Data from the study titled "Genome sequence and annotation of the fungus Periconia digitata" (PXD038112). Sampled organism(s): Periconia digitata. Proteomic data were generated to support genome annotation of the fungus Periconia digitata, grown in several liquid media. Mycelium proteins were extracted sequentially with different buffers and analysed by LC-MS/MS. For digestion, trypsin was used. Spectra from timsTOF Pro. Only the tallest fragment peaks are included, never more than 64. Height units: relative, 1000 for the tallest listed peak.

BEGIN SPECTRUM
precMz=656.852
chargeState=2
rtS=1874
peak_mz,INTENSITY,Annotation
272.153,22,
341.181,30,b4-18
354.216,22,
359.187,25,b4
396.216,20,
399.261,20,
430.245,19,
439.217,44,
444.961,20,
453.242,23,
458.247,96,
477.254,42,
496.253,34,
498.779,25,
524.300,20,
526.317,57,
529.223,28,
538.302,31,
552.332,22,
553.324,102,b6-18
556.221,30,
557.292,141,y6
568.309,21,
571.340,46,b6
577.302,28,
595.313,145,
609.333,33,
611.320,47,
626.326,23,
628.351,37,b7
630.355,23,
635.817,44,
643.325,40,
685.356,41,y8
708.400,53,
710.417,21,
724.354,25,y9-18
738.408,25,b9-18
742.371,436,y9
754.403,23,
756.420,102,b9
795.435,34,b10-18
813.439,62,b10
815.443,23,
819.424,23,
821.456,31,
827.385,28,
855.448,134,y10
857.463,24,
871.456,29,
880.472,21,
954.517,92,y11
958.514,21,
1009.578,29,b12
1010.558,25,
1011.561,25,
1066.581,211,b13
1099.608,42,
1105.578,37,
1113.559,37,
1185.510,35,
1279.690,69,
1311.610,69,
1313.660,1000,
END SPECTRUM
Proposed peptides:
#1 ATSVVIGGAGPVGVE (0.99)
Matched intensity: 38% | Cleavages seen: 8 of 14 | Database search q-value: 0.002 | Cleavage: one end was not made by the enzyme | Order not shown by the fragments: A1-V4, G8-A9, P11-V12, V14-E15